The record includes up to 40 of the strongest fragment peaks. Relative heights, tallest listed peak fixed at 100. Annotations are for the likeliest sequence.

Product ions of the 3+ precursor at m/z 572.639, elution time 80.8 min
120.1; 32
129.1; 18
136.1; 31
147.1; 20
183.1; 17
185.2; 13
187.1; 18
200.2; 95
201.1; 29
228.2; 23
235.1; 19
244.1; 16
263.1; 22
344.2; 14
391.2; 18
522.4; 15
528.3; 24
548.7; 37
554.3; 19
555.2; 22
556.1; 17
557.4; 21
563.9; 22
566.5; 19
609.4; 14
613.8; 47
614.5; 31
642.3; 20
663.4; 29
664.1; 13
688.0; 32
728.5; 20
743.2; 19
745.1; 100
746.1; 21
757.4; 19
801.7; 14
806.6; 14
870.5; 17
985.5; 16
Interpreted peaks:
528.3 y5
642.3 y6
757.4 y7
870.5 y8
985.5 y9
557.4 y10++
613.8 y11++
745.1 y13++
801.7 y14++
228.2 b2
391.2 b3
200.2 a2
136.1 Y immonium
Putative peptide: NIYVLQDLDNPGAKR (firm, 99%)
Chemical formula: C75H122N22O24
Bond coverage: 10 of 14
Organism: Mus musculus
Observed mass: 1714.895 Da

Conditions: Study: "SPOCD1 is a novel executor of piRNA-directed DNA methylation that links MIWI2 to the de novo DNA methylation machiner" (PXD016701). Sample origin: Mus musculus. Conditions of this sample: material: foetal testis; time: embryonic day 16.5; genotype: wild type; treatment: benzonase; extract: anti-HA immunoprecipitation. Digestion of the proteins employed trypsin. Recorded with HCD fragmentation (instrument: Orbitrap Fusion Lumos). Low-resolution MS/MS; allow 0.5 m/z on fragment masses.